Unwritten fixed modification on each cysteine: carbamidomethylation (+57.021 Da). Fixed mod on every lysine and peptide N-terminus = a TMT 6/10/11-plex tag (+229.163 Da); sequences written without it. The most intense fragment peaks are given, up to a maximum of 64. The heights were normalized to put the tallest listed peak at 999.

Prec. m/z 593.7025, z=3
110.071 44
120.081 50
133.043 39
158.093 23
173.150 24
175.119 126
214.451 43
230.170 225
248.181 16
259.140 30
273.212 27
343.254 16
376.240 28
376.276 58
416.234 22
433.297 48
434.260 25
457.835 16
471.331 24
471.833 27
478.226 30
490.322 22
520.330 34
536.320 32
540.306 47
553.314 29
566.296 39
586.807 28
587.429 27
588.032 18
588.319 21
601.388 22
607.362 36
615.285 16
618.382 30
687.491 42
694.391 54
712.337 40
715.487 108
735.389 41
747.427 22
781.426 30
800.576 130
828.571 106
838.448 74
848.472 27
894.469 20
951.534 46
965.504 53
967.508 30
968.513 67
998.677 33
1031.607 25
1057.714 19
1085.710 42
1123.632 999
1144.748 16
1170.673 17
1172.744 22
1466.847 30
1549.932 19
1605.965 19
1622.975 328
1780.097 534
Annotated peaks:
230.170: tag ion
376.276: y1
433.297: y2
471.331: b4 2+
471.833: b4 2+ iso1
520.330: y3
587.429: b1
588.032: p-NH3 3+
607.362: y4
687.491: a2
694.391: y5
715.487: b2
781.426: y6
800.576: a3
828.571: b3
838.448: y7
951.534: y8
998.677: b5
1057.714: a6
1085.710: b6
1144.748: a7
1172.744: b7
What it could be: {"KQILGSSSSGK": 0.99}
Modifications: only the fixed ones | Molecular formula: C69[13C]12H142N17[15N]3O23 | Calculated monoisotopic mass: 1778.0870 Da | Share of listed intensity explained: 28% | Bonds covered: 10 of 10 | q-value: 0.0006 | Protein match: Putative pre-mRNA-splicing factor ATP-dependent RNA helicase DHX32 (DHX32, Q7L7V1)

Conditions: Species of origin: Homo sapiens. Sample conditions: material: esophageal biopsy; multiplexed: Barrett's esophagus, paired adjacent normal and non-Barrett's control biopsies. Protease: trypsin. What were the spectra measured on? Q Exactive HF-X. Peaks come from MaxQuant's processed lists, in which most multiply charged fragments are given as 1+.